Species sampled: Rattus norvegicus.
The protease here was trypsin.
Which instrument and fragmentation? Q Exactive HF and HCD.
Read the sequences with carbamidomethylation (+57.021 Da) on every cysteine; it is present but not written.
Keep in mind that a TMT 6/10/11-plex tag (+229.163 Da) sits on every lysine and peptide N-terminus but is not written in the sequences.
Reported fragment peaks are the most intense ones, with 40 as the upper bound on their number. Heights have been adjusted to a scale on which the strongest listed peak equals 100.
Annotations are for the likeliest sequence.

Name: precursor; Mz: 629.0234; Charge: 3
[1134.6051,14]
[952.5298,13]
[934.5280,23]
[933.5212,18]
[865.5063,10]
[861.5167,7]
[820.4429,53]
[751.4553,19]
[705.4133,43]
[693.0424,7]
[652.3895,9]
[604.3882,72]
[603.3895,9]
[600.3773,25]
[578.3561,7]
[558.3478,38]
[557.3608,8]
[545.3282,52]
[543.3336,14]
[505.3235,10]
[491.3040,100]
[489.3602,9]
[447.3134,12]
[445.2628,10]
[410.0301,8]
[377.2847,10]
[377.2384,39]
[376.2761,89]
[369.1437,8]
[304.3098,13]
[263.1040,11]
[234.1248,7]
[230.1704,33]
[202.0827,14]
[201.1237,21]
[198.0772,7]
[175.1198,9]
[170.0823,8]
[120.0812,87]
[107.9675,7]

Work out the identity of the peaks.
y1+ = 376.2761, y2+ = 491.3040, y3+ = 604.3882, y4+ = 751.4553, y5+ = 865.5063, y6+ = 952.5298, b2+ = 445.2628, b3+ = 558.3478, b4+ = 705.4133, b5+ = 820.4429, b6+ = 933.5212, b8+ = 1134.6051, y6-H2O+ = 934.5280, int. LS = 201.1237, int. SN = 202.0827, int. FN(+0.98) = 263.1040, imm. F = 120.0812, intact tag = 230.1704

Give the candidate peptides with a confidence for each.
NTLFN(+0.98)LSNFLDK
Posterior probability: 0.99

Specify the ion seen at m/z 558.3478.
You are looking at b3+ at m/z 558.3478, which corresponds to the first 3 residues (NTL), charge 1+.

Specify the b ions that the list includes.
b2, b3, b4, b5, b6 and b8.